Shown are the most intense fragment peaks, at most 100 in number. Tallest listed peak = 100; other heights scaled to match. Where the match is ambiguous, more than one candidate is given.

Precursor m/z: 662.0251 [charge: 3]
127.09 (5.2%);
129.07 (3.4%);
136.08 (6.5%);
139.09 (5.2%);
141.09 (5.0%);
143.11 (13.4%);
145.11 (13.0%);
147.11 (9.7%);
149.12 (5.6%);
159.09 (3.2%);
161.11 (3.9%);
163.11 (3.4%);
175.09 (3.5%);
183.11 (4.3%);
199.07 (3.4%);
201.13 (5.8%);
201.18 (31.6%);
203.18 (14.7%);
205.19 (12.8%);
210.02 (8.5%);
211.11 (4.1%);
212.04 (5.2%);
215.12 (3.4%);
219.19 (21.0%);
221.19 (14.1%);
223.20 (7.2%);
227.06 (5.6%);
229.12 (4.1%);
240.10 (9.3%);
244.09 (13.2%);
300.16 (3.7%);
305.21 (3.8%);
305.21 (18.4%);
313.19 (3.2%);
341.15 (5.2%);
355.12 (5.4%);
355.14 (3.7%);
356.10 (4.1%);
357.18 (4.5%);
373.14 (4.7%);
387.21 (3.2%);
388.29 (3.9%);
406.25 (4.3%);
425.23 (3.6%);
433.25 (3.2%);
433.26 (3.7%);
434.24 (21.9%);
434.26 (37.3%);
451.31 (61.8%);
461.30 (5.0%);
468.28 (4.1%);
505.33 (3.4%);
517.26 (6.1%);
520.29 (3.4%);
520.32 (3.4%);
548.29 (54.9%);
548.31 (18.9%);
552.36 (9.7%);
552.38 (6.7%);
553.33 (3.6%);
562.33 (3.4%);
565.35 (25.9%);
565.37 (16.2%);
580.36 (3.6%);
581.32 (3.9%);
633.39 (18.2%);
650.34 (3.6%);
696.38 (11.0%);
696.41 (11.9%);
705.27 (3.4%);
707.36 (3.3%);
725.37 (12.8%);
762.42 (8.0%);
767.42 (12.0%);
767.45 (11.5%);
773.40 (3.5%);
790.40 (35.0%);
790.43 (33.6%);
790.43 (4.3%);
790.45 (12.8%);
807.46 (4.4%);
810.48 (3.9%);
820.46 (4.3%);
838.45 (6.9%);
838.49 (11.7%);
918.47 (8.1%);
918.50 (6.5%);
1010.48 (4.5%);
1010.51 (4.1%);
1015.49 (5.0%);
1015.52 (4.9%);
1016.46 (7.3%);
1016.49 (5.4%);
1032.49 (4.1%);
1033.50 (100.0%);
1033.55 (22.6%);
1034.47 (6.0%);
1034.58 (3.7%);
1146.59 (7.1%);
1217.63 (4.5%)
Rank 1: (itraq8)-ENLEQDIAAMNK(itraq8) (confidence 99%)
Modified residues: an iTRAQ 8-plex tag on the N-terminus and an iTRAQ 8-plex tag on K12
Formula: C70[13C]14H142N22[15N]2O28S
Precursor error: -1.1 ppm
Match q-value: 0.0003
Protein match: Dynamin-type G domain-containing protein (MFN2, A0ABI8AIN0)
Order not fixed by the main ion series: L3-E4
What each peak is: [(305.21, "cleaved tag"), (357.18, "int NLE"), (387.21, "int IAAM"), (434.26, "b1"), (451.31, "y1"), (548.29, "b2"), (565.37, "y2"), (633.39, "a3"), (696.41, "y3"), (767.45, "y4"), (773.40, "b4-NH3"), (790.43, "b4"), (838.49, "y5"), (918.47, "b5"), (1015.49, "b6-H2O"), (1016.49, "b6-NH3"), (1033.50, "b6"), (1146.59, "b7"), (1217.63, "b8")]

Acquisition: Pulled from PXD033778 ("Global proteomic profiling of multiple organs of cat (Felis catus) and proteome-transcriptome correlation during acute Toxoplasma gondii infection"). The sample analysed here came from Felis catus. The sample: time: 7 days post-infection. Peptides were generated by digestion with trypsin. Instrument used: TripleTOF 5600.